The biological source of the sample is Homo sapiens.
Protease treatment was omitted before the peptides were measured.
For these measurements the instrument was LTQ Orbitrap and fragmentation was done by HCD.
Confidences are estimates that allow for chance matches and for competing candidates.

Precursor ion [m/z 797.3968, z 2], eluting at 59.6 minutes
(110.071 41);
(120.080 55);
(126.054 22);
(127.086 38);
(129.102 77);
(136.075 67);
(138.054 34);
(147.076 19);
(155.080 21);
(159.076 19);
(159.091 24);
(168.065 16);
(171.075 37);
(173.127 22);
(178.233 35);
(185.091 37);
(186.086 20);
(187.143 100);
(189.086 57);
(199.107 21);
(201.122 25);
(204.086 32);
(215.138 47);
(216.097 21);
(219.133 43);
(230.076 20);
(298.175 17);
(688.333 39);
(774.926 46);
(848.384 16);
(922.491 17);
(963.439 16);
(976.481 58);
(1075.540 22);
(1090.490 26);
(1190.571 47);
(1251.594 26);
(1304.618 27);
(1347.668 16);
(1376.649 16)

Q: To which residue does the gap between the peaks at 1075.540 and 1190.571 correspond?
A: The peaks are 115.031 apart, matching aspartate (D) with residue mass 115.027.

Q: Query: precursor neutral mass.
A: 1592.779 Da = 2 × (m/z − 1.00728).

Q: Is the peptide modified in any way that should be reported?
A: The answer is no.

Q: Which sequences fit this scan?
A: TLQSFRQDVDNASL
Posterior probability: 0.99
Also possible: none close

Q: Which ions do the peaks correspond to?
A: imm(F) (120.080), a2 (187.143), y2-H2O (201.122), b2 (215.138), y2 (219.133), b12 2+ (688.333), b8 (976.481), b9 (1075.540), b10 (1190.571), y11 (1251.594), b11 (1304.618)

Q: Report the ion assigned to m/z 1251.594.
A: The signal at m/z 1251.594 corresponds to y11, namely the last 11 residues (SFRQDVDNASL), charge 1+.

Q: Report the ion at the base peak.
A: The peak at m/z 187.143 is a2: the first 2 residues (TL), charge 1+, minus CO.